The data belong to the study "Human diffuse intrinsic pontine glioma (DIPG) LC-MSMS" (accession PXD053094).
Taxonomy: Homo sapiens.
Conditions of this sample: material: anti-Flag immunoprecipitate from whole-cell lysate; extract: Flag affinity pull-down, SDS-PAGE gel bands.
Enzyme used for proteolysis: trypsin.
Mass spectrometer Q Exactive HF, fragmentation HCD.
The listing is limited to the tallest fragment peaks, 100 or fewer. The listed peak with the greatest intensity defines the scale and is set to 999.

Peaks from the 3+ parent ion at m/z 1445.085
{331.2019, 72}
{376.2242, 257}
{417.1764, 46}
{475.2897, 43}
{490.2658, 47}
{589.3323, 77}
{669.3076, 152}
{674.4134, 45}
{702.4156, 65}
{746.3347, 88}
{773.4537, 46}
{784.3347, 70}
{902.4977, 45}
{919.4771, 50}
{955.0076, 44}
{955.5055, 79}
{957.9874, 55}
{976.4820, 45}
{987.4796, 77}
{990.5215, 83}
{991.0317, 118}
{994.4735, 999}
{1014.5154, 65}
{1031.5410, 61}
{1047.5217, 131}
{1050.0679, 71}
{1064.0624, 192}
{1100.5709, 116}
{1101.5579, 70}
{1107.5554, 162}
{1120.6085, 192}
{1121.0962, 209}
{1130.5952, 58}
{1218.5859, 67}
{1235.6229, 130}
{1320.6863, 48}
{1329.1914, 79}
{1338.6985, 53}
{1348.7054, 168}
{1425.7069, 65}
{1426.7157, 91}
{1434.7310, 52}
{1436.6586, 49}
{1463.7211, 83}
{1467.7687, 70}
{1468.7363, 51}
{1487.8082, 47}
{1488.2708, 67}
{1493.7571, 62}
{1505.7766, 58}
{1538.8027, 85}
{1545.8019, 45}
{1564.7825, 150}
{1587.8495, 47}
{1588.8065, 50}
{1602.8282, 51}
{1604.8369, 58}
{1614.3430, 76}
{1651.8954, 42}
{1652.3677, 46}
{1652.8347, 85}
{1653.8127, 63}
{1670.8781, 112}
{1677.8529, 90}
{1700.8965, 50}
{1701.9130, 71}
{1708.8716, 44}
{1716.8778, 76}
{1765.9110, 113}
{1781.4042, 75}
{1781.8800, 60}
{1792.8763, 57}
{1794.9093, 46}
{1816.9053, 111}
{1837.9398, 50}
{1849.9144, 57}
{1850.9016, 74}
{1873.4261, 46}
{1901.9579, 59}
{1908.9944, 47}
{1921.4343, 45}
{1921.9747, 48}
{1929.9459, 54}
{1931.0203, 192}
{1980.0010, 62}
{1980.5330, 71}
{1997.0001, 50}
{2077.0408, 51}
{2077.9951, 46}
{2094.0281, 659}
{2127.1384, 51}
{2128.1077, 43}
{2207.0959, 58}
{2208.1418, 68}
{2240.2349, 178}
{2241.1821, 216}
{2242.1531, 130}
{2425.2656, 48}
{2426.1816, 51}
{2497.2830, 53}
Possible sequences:
- VLYVGGLAEEVDDKVLHAAFIPFGDITDIQIPLDYETEK, very strong, 99%
Elemental formula: C200H306N44O63; Monoisotopic mass: 4332.2093 Da; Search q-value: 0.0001; Protein: Peptidyl-prolyl cis-trans isomerase E (PPIE, Q9UNP9); Observed mass: 4332.233 Da
Ion assignments:
376.22	b3
417.18	internal PFGD
475.29	b4
589.33	b6
669.31	y5
702.42	b7
773.45	b8
784.33	y6
902.50	b9
919.48	b17++
955.01	b18++
955.51	b18++ 13C
990.52	b19++
991.03	b19++ 13C
994.47	y8
1031.54	b10
1047.52	y18++
1064.06	b20++
1107.56	y9
1120.61	b21++
1130.60	b11
1218.59	y10-NH3
1235.62	y10
1348.71	y11
1463.72	y12
1564.78	y13
1587.85	b15
1604.84	b30-H2O++
1677.85	y14
1700.90	b16
1701.91	b16 13C
1792.88	y15
1837.94	b17
1849.91	y16
1908.99	b18
1921.43	y35-NH3++
1929.95	y35++
1997.00	y17
2077.04	y18-NH3
2094.03	y18
2127.14	b20
2207.10	y19
2240.23	b21
2425.27	y21